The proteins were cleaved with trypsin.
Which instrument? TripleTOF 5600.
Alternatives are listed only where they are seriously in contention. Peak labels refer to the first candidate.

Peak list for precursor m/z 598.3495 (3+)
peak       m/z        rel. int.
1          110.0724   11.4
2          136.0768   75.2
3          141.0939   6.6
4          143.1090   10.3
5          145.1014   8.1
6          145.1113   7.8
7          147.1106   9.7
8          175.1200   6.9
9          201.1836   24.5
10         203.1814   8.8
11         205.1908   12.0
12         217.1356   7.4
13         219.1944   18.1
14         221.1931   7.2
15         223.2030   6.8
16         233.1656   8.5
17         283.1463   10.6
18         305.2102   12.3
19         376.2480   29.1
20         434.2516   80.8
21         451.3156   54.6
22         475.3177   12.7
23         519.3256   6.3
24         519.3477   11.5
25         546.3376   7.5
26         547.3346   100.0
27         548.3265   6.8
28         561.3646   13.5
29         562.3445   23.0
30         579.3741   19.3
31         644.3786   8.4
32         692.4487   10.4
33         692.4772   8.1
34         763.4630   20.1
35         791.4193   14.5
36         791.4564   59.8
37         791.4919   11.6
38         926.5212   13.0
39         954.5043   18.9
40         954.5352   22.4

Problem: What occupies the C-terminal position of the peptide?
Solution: Lysine (K).

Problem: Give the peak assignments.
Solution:
Y immonium 136.08
intact tag 305.21
b1 434.25
y1 451.32
a2 519.35
b2 547.33
y2-H2O 561.36
y2-NH3 562.34
y2 579.37
b3 644.38
y3 692.45
a4 763.46
b4 791.46
a5 926.52
b5 954.54

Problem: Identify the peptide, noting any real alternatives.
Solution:
1) [+304.2054]-ELPFYFLQK[+304.2054] | very high, 99%

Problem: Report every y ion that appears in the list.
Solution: y1, y2 and y3.

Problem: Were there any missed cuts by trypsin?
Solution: It has none.